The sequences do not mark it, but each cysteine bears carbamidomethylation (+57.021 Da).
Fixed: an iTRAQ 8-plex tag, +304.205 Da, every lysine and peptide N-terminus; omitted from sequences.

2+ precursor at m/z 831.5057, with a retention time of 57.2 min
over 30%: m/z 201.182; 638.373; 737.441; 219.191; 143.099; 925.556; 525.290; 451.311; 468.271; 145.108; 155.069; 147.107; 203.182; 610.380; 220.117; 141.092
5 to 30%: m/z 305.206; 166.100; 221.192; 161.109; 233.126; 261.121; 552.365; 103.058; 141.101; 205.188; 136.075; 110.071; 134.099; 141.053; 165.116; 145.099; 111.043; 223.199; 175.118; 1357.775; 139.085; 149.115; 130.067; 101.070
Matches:
1. YGLVPYLTK (prob. 0.99)
Calculated monoisotopic mass: 1661.0014 Da | Precursor mass error: -2.7 ppm | Cleavages seen: 6 of 8 | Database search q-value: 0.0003 | From protein: Cytosol aminopeptidase (S-Lap7, Q500X4) | Residues: 495-503 | Neutral mass: 1660.997 Da | Order taken from the database: P5-L7
Peak labels: 136.075 imm Y; 451.311 y1; 468.271 b1; 525.290 b2; 552.365 y2; 610.380 a3; 638.373 b3; 737.441 b4; 925.556 y5

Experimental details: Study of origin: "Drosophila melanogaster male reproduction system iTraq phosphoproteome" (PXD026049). Sample organism: Drosophila melanogaster. Recorded for this sample: material: male reproductive system (testis, accessory gland, ejaculatory duct, ejaculatory bulb); extract: TiO2 phosphopeptide enrichment; mixed conditions: Wolbachia wMel-infected and uninfected males, 3 replicates each. The sample was digested using trypsin. Fragmentation by HCD; spectra measured on Q Exactive HF.